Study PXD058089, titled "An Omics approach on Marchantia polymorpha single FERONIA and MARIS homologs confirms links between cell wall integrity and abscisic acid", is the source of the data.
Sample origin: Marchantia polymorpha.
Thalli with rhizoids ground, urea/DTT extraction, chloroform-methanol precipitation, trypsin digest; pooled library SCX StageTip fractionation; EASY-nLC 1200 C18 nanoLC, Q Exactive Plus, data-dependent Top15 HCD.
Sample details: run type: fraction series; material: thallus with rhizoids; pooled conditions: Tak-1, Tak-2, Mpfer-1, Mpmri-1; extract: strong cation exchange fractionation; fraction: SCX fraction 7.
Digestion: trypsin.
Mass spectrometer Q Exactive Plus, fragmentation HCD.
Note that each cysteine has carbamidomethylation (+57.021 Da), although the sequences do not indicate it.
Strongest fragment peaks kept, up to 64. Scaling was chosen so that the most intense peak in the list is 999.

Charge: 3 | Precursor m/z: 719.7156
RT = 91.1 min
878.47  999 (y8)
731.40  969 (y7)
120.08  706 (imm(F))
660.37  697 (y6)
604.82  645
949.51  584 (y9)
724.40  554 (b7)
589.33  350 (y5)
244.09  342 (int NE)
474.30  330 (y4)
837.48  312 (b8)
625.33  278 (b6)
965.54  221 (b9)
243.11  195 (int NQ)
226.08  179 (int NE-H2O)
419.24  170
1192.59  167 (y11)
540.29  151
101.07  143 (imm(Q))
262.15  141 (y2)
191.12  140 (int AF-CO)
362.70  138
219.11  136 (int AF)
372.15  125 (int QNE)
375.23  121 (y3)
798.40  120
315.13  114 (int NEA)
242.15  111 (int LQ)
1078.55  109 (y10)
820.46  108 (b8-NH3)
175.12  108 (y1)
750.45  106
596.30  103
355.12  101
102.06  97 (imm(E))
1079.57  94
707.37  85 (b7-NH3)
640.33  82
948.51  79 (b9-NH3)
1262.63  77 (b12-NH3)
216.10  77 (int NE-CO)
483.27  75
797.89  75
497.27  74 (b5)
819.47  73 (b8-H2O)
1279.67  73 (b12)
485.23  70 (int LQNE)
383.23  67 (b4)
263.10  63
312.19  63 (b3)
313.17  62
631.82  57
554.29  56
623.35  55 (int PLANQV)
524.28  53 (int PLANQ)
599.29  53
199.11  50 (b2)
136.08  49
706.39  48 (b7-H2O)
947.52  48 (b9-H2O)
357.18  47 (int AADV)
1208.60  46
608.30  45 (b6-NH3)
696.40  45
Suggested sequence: TPLANQVLQNEAFAADVLSR
Probability: 95%
Runners-up: -
Mods: none
Elemental formula: C94H153N27O31
Calculated mass: 2156.1226 Da
Precursor mass error: +1.1 ppm
Intensity explained: 80%
Bonds covered: 18 of 19
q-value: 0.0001
Species: Marchantia polymorpha
Precursor neutral mass: 2156.125 Da